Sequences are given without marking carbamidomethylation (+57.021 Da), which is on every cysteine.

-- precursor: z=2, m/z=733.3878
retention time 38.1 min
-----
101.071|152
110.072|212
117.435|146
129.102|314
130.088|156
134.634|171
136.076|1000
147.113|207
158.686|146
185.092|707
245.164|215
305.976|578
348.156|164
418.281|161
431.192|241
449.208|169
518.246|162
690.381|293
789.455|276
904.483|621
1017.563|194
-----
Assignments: 101.071 Q immonium, 129.102 y1-H2O, 130.088 y1-NH3, 136.076 Y immonium, 147.113 y1, 185.092 b2, 348.156 b3, 431.192 b4-H2O, 449.208 b4, 690.381 y6, 789.455 y7, 904.483 y8, 1017.563 y9
Top hit: [Delta:H(2)C(2)]-TGYTLDVTTGQRK (highly likely, 85%)
Precursor error: +2.6 ppm
Intensity explained: 72%
Cleavages seen: 7 of 12
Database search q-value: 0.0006
Precursor neutral mass: 1464.761 Da
Residues whose order the peaks leave open: T1-G2, T8-R12

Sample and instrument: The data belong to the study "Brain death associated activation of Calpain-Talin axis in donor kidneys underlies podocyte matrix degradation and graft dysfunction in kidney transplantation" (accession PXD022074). Sample species: Homo sapiens. The sample: run type: fraction series; material: kidney cortex biopsy, pooled; fraction: gel slice 11. The protease used was trypsin. Data were collected on Q Exactive HF.